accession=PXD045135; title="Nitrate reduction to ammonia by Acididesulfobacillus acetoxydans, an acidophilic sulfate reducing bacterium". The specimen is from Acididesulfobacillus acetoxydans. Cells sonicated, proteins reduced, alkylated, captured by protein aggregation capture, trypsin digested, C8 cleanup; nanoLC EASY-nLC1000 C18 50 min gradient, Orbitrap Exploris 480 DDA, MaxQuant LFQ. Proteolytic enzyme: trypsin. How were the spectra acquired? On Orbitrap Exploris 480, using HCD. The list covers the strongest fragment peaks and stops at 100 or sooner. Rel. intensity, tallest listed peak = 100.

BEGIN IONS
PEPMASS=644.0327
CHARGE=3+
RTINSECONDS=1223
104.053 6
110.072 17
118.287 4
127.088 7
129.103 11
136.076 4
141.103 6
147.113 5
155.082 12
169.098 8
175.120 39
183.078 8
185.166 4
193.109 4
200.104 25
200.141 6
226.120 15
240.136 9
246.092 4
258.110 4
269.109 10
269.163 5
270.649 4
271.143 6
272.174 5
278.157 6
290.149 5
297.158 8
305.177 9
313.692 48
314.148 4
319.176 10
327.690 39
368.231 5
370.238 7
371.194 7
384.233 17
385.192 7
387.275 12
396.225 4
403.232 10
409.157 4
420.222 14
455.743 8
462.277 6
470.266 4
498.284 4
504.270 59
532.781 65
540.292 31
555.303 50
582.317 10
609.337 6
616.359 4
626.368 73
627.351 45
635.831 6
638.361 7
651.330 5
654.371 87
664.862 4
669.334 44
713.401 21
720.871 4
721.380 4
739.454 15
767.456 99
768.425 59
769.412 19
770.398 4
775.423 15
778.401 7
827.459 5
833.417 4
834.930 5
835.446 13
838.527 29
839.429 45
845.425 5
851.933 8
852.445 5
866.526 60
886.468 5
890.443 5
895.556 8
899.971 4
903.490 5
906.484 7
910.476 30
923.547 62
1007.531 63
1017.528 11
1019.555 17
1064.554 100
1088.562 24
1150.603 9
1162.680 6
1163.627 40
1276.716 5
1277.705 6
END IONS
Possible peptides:
1. IRGNNVLVGPAAVEHLDR (prob. 99%)
Modified residues: none
Chemical formula: C83H140N28O25
Precursor mass error: +11.3 ppm
Matched intensity: 61%
Bonds covered: 13 of 17
Neutral mass: 1929.076 Da
Stretches of unproven order: I1-N5
Peak labels:
y10 1064.55
b7 767.46
b6 654.37
y10^2 532.78
y9 1007.53
b9 923.55
b8 866.53
y9^2 504.27
b5 555.30
y5 669.33
y11 1163.63
y1 175.12
b6^2 327.69
y4 540.29
y8 910.48
a8 838.53
imm(H) 110.07
b7^2 384.23
int GPA 226.12
y7^2 420.22
int GP 155.08
b6-NH3^2 319.18
y11^2 582.32
y3 403.23
int PAA 240.14
int GPAA 297.16
int PA 169.10
a9 895.56
y8^2 455.74
b2-NH3^2 127.09
int AAVE 371.19
b12 1162.68
b9^2 462.28
int PA-CO 141.10
b5^2 278.16
y12 1276.72
y5-H2O 651.33
y2 290.15
y4^2 270.65